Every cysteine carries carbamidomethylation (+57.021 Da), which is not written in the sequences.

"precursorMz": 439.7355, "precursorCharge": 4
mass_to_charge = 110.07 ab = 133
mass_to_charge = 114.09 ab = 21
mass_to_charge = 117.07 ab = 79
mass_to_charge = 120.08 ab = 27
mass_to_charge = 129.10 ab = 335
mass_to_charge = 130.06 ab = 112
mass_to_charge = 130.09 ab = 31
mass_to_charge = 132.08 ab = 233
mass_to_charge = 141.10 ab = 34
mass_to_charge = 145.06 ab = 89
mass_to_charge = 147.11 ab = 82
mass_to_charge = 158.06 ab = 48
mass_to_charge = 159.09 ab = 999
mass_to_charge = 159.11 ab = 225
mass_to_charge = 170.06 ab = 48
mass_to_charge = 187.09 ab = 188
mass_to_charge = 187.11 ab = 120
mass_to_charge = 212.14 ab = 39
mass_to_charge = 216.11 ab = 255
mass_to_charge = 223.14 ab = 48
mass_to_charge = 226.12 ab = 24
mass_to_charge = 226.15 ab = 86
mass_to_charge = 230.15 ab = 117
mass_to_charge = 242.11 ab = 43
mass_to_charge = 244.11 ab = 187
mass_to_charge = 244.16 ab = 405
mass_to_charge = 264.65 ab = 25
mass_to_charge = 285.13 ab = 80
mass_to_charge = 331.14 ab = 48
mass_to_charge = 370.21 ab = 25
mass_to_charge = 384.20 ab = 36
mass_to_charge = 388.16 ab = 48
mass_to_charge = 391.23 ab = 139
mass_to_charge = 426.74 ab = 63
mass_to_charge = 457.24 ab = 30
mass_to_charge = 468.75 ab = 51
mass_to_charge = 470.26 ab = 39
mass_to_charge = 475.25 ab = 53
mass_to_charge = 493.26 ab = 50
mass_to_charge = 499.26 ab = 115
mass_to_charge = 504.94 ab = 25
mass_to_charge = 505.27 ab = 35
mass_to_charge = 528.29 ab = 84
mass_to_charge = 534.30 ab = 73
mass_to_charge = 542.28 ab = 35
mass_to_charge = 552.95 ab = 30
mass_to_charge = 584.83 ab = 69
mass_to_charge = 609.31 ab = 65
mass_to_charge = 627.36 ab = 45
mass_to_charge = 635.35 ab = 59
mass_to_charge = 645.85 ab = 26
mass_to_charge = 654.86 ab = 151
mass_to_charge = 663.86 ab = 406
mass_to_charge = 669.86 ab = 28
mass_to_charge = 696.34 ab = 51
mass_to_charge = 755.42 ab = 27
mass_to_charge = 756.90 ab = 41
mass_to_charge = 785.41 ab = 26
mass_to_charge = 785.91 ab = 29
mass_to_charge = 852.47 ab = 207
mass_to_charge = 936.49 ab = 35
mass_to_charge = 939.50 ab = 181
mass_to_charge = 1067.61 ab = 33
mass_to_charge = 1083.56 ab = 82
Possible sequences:
1. VSGWGTTKSPQVHFPK: confident
Modifications: none
Calculated monoisotopic mass: 1754.9104 Da
Error: +1.4 ppm
Matched intensity: 79%
Cleavages seen: 15 of 15
Organism: Homo sapiens
Precursor neutral mass: 1754.913 Da
Annotated peaks:
147.11	y1
244.16	y2
391.23	y3
528.29	y4
264.65	y4(2+)
627.36	y5
755.42	y6
852.47	y7
426.74	y7(2+)
939.50	y8
470.26	y8(2+)
1067.61	y9
534.30	y9(2+)
584.83	y10(2+)
635.35	y11(2+)
663.86	y12(2+)
504.94	y13(3+)
785.41	y14(2+)
552.95	y15(3+)
187.11	b2
129.10	y1-18
130.09	y1-17
226.15	y2-18
654.86	y12-18(2+)
226.12	b3-18
159.11	a2
117.07	int(SG-28)
145.06	int(SG)
212.14	int(TK-18)
216.11	int(GW-28)
230.15	int(TK)
244.11	int(GW)
285.13	int(HF)
331.14	int(SGW)
384.20	int(VHF)
388.16	int(SGWG)
609.31	int(PQVHF)
110.07	Imm-H
120.08	Imm-F
159.09	Imm-W
505.27	y13(3+) iso1
785.91	y14(2+) iso1

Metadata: The origin of the sample is Homo sapiens. The experiment used HCD for fragmentation.